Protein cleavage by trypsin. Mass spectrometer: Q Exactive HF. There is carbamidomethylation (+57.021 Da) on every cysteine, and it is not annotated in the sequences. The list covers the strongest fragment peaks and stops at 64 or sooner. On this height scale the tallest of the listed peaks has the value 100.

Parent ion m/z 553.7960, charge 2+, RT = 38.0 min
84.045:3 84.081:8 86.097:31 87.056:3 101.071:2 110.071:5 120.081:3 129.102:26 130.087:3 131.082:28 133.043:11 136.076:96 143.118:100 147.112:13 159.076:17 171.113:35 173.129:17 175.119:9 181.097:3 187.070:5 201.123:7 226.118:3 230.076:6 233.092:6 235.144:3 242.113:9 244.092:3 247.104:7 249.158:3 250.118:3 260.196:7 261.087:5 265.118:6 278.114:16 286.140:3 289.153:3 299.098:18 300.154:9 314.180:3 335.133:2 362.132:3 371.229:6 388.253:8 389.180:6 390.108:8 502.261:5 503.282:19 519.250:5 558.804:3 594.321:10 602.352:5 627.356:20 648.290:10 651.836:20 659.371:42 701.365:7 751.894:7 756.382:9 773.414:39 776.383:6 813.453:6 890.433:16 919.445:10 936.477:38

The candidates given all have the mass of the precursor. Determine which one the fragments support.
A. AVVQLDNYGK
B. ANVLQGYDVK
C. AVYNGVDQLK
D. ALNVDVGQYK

AVYNGVDQLK, labeled C. b and y ions matched in the spectrum: 3 for A, 1 for B, 9 for C and 2 for D.

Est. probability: 0.99
Peak annotations:
  84.045 Q-NH3 immonium
  84.081 K-NH3 immonium
  86.097 L/I immonium
  87.056 N immonium
  101.071 Q immonium
  129.102 y1-H2O
  130.087 y1-NH3
  136.076 Y immonium
  143.118 a2
  147.112 y1
  171.113 b2
  244.092 int. DQ
  250.118 int. YN-CO
  260.196 y2
  278.114 int. YN
  335.133 int. YNG
  371.229 y3-NH3
  388.253 y3
  503.282 y4
  602.352 y5
  659.371 y6
  756.382 y7-NH3
  773.414 y7
  919.445 y8-NH3
  936.477 y8
Probably co-isolated: SATVDALINKENTER/3 at m/z 554.29, with b2 159.076, y1 175.119, y4 519.250, y5 648.290, y6 776.383, y7 890.433